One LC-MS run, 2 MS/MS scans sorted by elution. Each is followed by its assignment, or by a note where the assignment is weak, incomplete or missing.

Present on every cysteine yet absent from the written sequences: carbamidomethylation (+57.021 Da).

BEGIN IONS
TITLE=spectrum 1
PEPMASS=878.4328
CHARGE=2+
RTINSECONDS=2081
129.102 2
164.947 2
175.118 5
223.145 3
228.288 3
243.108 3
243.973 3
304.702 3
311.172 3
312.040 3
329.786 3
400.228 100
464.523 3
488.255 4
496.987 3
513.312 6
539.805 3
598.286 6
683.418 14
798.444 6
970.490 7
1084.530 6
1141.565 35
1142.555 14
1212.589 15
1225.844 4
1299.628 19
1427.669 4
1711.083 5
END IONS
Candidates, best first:
#1 LTNGASAGNGDDGLIPQR	0.99
Formula: C71H118N24O28
Backbone bonds with an ion: 10 of 17
Precursor neutral mass: 1754.851 Da
Order not fixed by the main ion series: L1-N3, G4-A5, A7-G8, G10-D11, G13-L14, P16-Q17
Peak annotations: {"y1": 175.12, "y3": 400.23, "y4": 513.31, "y6": 683.42, "y7": 798.44, "y9": 970.49, "y10": 1084.53, "y12": 1212.59, "y13": 1299.63, "y15": 1427.67, "b3-H2O": 311.17, "b7-NH3": 598.29, "internal NGA": 243.11}

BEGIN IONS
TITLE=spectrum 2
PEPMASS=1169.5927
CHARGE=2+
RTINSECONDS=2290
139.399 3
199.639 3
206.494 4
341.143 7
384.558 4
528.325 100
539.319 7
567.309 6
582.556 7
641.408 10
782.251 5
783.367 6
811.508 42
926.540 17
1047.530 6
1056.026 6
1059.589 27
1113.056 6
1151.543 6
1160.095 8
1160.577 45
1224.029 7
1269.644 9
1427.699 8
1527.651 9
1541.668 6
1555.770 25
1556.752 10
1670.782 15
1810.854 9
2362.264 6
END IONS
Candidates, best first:
#1 LPENLTNGASAGNGDDGLIPQRK as its M+1 isotope	0.60
#2 LPENLTN[Deamidated]GASAGNGDDGLIPQRK	0.30
Either deamidation, or the instrument picked a heavier isotope.
Precursor neutral mass: 2337.171 Da (M+1 peak)
Peak annotations for the leading candidate: {"y4": 528.33, "y5": 641.41, "y7": 811.51, "y8": 926.54, "y12": 1269.64, "y14": 1427.70, "y16": 1555.77, "b5": 567.31, "a5": 539.32, "prec-H2O^2": 1160.10, "prec-NH3^2": 1160.58, "internal PEN": 341.14}

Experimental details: Organism of origin: Homo sapiens. The experiment used HCD for fragmentation.